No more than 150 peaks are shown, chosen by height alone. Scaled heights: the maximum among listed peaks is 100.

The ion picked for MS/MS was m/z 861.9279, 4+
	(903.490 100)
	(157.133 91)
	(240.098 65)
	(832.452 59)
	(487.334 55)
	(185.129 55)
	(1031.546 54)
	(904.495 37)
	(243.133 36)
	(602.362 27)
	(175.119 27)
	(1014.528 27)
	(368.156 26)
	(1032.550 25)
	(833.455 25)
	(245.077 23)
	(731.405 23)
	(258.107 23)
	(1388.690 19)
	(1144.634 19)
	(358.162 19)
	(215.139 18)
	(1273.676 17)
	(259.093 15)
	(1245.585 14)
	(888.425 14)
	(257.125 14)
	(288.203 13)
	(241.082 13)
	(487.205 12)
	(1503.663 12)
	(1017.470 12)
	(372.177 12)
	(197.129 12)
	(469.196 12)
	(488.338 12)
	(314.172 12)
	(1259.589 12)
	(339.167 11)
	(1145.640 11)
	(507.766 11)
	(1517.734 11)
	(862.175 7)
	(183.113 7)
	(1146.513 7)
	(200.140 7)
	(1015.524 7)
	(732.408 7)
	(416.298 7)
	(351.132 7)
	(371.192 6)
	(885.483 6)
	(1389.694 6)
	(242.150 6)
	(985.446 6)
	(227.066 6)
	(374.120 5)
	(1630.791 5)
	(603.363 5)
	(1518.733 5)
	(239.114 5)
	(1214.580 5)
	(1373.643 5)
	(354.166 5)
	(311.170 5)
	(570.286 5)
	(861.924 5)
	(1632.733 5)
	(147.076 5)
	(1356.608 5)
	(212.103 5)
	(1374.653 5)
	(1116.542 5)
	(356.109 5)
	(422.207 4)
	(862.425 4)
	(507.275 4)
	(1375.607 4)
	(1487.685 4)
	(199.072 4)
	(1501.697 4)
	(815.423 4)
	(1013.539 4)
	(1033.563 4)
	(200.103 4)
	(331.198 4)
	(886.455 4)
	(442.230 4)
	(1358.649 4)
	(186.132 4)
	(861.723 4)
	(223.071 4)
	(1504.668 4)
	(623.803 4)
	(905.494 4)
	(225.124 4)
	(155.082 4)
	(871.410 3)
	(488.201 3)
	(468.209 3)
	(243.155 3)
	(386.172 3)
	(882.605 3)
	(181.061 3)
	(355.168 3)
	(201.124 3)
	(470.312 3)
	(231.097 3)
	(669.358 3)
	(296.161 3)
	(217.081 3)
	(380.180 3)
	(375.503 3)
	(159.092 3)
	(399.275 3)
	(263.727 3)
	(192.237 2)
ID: ALEQQVEEMRTQLEELEDELQATEDAKLR
How sure: 0.99
Modifications: none | Calculated monoisotopic mass: 3443.6726 Da | Mass error: +2.9 ppm | Explained intensity: 80% | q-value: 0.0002 | Protein's organism: Homo sapiens | Measured neutral mass: 3443.682 Da | Residues whose order the peaks leave open: A1-L2, E7-R10, T11-L16
Fragment assignments: 175.12: y1+; 288.20: y2+; 416.30: y3+; 487.33: y4+; 602.36: y5+; 731.41: y6+; 832.45: y7+; 903.49: y8+; 1031.55: y9+; 1144.63: y10+; 1273.68: y11+; 1388.69: y12+; 1517.73: y13+; 1630.79: y27++; 185.13: b2+; 314.17: b3+; 442.23: b4+; 570.29: b5+; 669.36: b6+; 1214.58: b10+; 399.28: y3-NH3+; 200.14: y3-NH3++; 470.31: y4-NH3+; 815.42: y7-NH3+; 885.48: y8-H2O+; 1013.54: y9-H2O+; 1014.53: y9-NH3+; 507.28: y9-H2O++; 507.77: y9-NH3++; 296.16: b3-H2O+; 157.13: a2+; 861.92: precursor++++; 200.10: int QA; 215.14: int LE-CO; 217.08: int ED-CO; 225.12: int LE-H2O; 227.07: int ED-H2O; 231.10: int TE; 240.10: int EQ-H2O; 241.08: int EE-H2O; 242.15: int QL; 243.13: int LE; 245.08: int ED; 257.13: int QQ; 258.11: int EQ; 259.09: int EE; 354.17: int LEE-H2O; 356.11: int EDE-H2O; 358.16: int VEE; 371.19: int LEQ; 372.18: int LEE; 374.12: int EDE; 487.21: int ELED; 186.13: b2+ 13C; 488.34: y4+ 13C; 603.36: y5+ 13C; 732.41: y6+ 13C; 833.46: y7+ 13C; 862.18: precursor++++ 13C; 862.43: precursor++++ 13C2; 904.50: y8+ 13C; 905.49: y8+ 13C2; 1015.52: y9-NH3+ 13C; 1032.55: y9+ 13C; 1145.64: y10+ 13C; 1389.69: y12+ 13C; 1518.73: y13+ 13C

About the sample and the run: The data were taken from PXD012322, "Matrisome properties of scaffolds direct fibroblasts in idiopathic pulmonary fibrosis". This one is from Homo sapiens. Lyophilized scaffold slices homogenized in 8 M urea, reduced, alkylated, trypsin digested, desalted on C18 or SOLA-SPE; 1 µg peptides on 25 cm EASY-spray column, EASY-nLC 1000, 60 min gradient, Q Exactive Plus top-15 DDA. The proteins underwent trypsin digestion. Ion dissociation was performed by HCD.